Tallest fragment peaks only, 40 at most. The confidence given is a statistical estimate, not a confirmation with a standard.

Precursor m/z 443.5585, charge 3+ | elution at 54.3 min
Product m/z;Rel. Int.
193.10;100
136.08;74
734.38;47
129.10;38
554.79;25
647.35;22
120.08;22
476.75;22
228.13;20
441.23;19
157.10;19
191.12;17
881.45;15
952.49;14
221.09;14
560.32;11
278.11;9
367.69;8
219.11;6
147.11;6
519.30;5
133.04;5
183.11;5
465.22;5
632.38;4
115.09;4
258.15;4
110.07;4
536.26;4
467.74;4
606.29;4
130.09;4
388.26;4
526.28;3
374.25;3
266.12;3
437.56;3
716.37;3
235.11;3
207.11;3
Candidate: GYGVAFSSGERAK
Assignment confidence: 0.99
Other candidates: none found
Molecular formula: C58H89N17O19
Precursor error: +1.2 ppm
Cleavages seen: 9 of 12
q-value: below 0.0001
Neutral mass: 1327.654 Da
Ion assignments: {"147.11": "y1", "374.25": "y3", "560.32": "y5", "647.35": "y6", "734.38": "y7", "367.69": "y7 2+", "881.45": "y8", "441.23": "y8 2+", "952.49": "y9", "476.75": "y9 2+", "526.28": "y10 2+", "554.79": "y11 2+", "221.09": "b2", "278.11": "b3", "129.10": "y1-H2O", "130.09": "y1-NH3", "716.37": "y7-H2O", "467.74": "y9-H2O 2+", "193.10": "a2", "437.56": "prec-H2O 3+", "157.10": "int GV", "191.12": "int AF-CO", "207.11": "int FS-CO", "219.11": "int AF", "228.13": "int GVA", "235.11": "int FS", "120.08": "immonium F", "136.08": "immonium Y"}

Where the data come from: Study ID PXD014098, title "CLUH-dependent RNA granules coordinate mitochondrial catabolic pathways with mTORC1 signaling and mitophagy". The origin of the sample is Mus musculus. Sample details: material: primary hepatocytes; genotype: liver-specific Cluh knockout. Enzyme: trypsin. Instrument used: Q Exactive. Fragmentation used: HCD.